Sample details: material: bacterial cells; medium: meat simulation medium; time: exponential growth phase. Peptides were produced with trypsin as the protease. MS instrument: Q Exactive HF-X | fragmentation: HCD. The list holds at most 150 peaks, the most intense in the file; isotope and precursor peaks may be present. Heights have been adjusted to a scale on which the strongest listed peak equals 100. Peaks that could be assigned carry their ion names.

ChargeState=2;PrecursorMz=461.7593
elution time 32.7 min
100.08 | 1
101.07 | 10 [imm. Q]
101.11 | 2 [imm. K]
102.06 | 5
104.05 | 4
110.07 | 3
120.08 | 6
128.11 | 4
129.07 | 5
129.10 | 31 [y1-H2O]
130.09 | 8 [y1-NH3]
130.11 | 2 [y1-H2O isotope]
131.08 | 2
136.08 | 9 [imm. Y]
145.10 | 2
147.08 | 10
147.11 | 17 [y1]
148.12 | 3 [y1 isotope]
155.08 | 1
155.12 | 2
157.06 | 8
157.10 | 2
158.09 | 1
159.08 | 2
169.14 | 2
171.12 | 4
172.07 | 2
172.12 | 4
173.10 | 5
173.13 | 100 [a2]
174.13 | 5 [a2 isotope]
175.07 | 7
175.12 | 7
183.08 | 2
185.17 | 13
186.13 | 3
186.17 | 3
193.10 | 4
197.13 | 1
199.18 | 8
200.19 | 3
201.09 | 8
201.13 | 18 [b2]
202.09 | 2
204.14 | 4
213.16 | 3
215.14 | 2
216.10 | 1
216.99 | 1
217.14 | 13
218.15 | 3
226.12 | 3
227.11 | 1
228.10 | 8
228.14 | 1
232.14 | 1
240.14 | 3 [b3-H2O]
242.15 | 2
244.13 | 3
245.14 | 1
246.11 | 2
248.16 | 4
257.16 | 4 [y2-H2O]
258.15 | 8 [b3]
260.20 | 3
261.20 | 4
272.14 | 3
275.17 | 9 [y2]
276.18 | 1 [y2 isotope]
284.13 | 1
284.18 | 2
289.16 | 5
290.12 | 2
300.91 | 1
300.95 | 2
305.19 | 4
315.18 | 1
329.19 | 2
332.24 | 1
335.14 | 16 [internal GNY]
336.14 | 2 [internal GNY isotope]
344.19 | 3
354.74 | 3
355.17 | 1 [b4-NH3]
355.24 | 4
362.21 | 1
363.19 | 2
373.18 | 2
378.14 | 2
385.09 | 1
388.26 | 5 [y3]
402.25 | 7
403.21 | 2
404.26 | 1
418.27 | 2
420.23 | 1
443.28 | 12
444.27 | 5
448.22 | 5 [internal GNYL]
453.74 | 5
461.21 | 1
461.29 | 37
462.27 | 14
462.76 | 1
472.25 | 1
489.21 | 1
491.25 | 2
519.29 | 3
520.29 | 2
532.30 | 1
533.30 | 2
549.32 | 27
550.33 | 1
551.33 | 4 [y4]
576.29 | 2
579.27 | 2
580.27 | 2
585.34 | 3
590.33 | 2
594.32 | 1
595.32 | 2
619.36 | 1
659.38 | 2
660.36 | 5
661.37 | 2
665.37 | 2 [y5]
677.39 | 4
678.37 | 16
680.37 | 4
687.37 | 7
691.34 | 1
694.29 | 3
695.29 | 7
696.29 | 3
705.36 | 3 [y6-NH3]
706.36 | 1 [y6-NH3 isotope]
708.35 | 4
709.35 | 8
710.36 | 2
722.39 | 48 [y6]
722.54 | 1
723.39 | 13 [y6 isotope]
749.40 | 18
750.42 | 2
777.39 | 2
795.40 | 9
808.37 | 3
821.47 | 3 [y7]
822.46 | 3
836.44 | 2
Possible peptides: {"TVGNYLQK": "99%"}
Calculated monoisotopic mass: 921.4920 Da; Cleavages seen: 7 of 7; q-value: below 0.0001; Measured neutral mass: 921.504 Da; Residues the ladder does not order: none
Likely also present: KDFDLTGK, charge 2, m/z 462.25; its peaks: 204.14 (y2); 244.13 (b2); 305.19 (y3); 418.27 (y4); 533.30 (y5); 680.37 (y6); 795.40 (y7)